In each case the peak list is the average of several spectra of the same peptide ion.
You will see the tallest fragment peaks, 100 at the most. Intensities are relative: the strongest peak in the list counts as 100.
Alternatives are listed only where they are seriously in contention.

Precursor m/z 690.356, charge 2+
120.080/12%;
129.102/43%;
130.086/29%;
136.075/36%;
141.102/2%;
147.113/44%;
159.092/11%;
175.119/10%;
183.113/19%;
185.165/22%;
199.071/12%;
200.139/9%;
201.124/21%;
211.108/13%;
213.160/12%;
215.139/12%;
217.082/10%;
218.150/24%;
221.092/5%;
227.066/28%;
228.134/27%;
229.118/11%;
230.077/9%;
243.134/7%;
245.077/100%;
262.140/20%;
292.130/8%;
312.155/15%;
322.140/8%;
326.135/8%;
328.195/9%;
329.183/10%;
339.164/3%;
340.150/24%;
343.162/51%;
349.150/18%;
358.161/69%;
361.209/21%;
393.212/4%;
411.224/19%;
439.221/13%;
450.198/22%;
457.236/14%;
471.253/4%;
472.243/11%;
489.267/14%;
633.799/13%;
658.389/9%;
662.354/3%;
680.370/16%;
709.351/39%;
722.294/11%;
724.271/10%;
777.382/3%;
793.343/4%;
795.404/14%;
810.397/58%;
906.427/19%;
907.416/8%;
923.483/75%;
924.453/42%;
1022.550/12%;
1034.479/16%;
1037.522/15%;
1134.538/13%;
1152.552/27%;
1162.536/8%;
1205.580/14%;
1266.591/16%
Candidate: EDLVLTGYQVDK [99%]
Mods: none; Bond coverage: 9 of 11; Species: Homo sapiens; Stretches of unproven order: E1-D2, G7-Y8
Identified fragments:
mz,ion
129.102,y1-H2O
130.086,y1-NH3
136.075,imm(Y)
147.113,y1
185.165,int(LV-CO)
200.139,int(QV-CO)
201.124,int(DL-CO)
213.160,int(LV)
215.139,int(LT)
217.082,a2
221.092,int(GY)
227.066,b2-H2O
228.134,int(QV)
229.118,int(DL)
245.077,b2
262.140,y2
292.130,int(YQ)
322.140,int(TGY)
340.150,b3-H2O
343.162,int(QVD)
349.150,int(GYQ)
358.161,b3
361.209,y3
439.221,b4-H2O
450.198,int(TGYQ)
471.253,y4-H2O
472.243,y4-NH3
489.267,y4
709.351,y6
810.397,y7
923.483,y8
1022.550,y9

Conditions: The sample originates from Homo sapiens. How were the ions fragmented? By HCD.